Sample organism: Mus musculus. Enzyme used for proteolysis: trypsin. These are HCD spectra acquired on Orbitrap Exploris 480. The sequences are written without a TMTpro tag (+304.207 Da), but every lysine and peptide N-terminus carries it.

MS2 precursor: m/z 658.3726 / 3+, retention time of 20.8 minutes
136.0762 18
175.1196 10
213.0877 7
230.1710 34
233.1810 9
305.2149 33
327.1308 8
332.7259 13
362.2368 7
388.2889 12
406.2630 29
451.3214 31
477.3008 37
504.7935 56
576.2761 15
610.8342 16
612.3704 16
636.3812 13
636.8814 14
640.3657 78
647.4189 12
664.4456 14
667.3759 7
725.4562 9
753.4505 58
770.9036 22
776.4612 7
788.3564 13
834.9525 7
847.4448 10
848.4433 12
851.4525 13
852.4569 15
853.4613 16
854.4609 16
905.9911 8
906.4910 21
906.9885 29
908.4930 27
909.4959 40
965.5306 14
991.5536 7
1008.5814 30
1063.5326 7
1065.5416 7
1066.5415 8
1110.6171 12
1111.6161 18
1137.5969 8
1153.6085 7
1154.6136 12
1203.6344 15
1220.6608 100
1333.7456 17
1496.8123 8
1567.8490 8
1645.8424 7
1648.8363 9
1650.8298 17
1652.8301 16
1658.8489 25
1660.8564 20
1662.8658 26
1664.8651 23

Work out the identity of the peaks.
136.0762 imm(Y); 213.0877 internal-PD; 305.2149 intact tag; 327.1308 internal-PDN; 332.7259 y3++; 406.2630 b1; 451.3214 y1; 477.3008 b2; 504.7935 y6++; 610.8342 y8++; 612.3704 a3; 640.3657 b3; 647.4189 y3-NH3; 664.4456 y3; 667.3759 y9++; 725.4562 a4; 753.4505 b4; 776.4612 y4-NH3; 965.5306 b6; 991.5536 y6-NH3; 1008.5814 y6; 1203.6344 y8-NH3; 1220.6608 y8; 1333.7456 y9; 1496.8123 y10; 1567.8490 y11

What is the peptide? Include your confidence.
{"TAYLPDNTEGRK": "confident"}

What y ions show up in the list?
y1, y3, y6, y8, y9, y10 and y11.